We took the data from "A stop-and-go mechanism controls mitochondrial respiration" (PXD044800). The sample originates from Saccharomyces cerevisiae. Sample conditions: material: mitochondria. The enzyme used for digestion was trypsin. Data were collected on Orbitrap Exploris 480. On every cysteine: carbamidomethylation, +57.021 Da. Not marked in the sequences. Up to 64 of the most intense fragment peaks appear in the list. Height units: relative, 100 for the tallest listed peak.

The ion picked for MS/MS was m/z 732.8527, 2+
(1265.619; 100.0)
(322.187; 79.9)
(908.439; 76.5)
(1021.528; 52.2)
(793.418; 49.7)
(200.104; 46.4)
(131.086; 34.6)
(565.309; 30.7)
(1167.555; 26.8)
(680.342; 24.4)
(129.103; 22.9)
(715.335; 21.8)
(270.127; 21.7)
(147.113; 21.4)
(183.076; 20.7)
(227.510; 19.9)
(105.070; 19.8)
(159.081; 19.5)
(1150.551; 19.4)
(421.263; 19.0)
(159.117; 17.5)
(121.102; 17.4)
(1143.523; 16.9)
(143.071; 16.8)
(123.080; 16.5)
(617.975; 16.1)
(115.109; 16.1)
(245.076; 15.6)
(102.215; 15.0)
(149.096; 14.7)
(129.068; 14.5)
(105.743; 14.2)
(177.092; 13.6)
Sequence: AQDELDIDKDFR
Confidence in the match: 0.99
Also possible: none close
PTMs: none
Elemental formula: C62H97N17O24
Calculated mass: 1463.6892 Da
Mass error: +1.1 ppm
Share of listed intensity explained: 57%
Bonds covered: 8 of 11
Protein match: Mitochondrial inner membrane m-AAA protease component YTA12 (YTA12, P40341)
Taxon: Saccharomyces cerevisiae
Observed mass: 1463.691 Da
Residues the ladder does not order: A1-Q2, K9-D10, F11-R12
Marked peaks: 183.076 b2-NH3 | 200.104 b2 | 245.076 internal DE | 322.187 y2 | 565.309 y4 | 680.342 y5 | 793.418 y6 | 908.439 y7 | 1021.528 y8 | 1143.523 b10 | 1150.551 y9 | 1265.619 y10